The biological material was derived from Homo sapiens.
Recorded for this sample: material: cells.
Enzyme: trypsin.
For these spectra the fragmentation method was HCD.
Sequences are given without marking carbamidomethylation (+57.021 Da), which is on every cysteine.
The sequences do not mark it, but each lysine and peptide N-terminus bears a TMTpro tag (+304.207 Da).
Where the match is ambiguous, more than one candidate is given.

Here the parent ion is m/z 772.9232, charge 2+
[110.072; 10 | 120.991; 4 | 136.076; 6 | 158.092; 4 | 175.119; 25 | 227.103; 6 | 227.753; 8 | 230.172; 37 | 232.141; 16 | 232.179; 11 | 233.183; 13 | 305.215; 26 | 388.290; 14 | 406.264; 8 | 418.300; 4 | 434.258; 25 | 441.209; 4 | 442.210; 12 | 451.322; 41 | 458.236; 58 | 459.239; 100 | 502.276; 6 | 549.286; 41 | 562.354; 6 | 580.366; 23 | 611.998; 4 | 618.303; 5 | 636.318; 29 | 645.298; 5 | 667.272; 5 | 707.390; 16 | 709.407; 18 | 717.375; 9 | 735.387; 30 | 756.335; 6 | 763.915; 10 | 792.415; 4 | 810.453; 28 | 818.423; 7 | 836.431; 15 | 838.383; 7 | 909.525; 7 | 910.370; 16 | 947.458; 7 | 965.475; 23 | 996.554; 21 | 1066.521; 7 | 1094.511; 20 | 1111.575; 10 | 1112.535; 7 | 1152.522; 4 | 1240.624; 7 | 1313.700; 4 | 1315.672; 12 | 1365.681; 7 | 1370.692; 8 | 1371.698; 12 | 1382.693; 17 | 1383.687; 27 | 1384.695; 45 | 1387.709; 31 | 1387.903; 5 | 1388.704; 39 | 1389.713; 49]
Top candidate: EDSVTEEK (very strong)
Chemical formula: C53[13C]14H111N11[15N]4O25; Source protein: Zinc finger FYVE domain-containing protein 9 (ZFYVE9, O95405); Taxon: Homo sapiens; Stretches of unproven order: none
Peaks accounted for: 451.322 -> y1 | 580.366 -> y2 | 709.407 -> y3 | 810.453 -> y4 | 909.525 -> y5 | 996.554 -> y6 | 1111.575 -> y7 | 434.258 -> b1 | 549.286 -> b2 | 636.318 -> b3 | 735.387 -> b4 | 836.431 -> b5 | 965.475 -> b6 | 1094.511 -> b7 | 562.354 -> y2-H2O | 618.303 -> b3-H2O | 717.375 -> b4-H2O | 818.423 -> b5-H2O | 947.458 -> b6-H2O | 406.264 -> a1 | 707.390 -> a4 | 1066.521 -> a7 | 763.915 -> precursor-H2O^2 | 305.215 -> intact tag